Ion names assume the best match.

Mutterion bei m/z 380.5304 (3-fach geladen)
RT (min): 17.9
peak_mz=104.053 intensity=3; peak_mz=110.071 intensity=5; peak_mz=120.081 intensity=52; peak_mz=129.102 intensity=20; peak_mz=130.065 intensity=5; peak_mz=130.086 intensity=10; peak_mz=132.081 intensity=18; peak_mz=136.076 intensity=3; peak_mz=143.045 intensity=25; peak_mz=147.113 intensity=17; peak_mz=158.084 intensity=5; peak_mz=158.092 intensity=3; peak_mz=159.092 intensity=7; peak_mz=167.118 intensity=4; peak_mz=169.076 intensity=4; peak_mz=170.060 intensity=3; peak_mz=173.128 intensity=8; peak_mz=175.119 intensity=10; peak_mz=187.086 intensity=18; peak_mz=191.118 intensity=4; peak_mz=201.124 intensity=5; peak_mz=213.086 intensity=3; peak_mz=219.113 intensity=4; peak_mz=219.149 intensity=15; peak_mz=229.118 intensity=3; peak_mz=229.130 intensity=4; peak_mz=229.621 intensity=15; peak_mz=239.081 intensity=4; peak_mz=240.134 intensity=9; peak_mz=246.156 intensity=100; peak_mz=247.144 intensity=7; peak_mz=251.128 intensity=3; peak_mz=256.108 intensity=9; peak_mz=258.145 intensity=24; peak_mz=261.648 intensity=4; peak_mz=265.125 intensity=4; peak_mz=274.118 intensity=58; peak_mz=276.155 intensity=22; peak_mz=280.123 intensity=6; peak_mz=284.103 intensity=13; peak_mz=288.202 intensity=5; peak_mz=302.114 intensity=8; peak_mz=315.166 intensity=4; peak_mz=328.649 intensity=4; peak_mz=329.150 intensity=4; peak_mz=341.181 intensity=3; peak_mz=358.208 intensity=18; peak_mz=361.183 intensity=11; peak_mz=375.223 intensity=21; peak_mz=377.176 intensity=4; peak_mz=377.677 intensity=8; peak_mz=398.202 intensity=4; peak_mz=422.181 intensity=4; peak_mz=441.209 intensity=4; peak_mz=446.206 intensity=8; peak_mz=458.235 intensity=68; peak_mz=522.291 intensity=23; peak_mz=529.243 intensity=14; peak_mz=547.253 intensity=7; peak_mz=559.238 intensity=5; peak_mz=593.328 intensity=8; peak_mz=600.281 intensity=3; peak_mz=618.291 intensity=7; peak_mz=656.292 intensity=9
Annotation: 104.053 Imm-M, 120.081 Imm-F, 129.102 y1-H2O, 130.086 y1-NH3, 147.113 y1, 240.134 b2-H2O, 258.145 b2, 261.648 y4 2+, 265.125 b5-H2O 2+, 276.155 y2, 315.166 b3, 375.223 y3, 446.206 b4, 522.291 y4, 529.243 b5-H2O, 547.253 b5, 593.328 y5, 600.281 b6-H2O, 618.291 b6
Possible peptides:
1. KEGMTAFVEK, 0.99
Precursor mass error: +0.1 ppm | Backbone bonds with an ion: 8 of 9 | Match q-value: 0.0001 | Organism: Homo sapiens

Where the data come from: The sample was sourced from Homo sapiens. Recorded for this sample: material: right atrium biopsy; clinical group: mitral valve regurgitation; fraction: 10. The enzyme used for digestion was trypsin. Peptides were fragmented with HCD and the spectra were recorded on Q Exactive.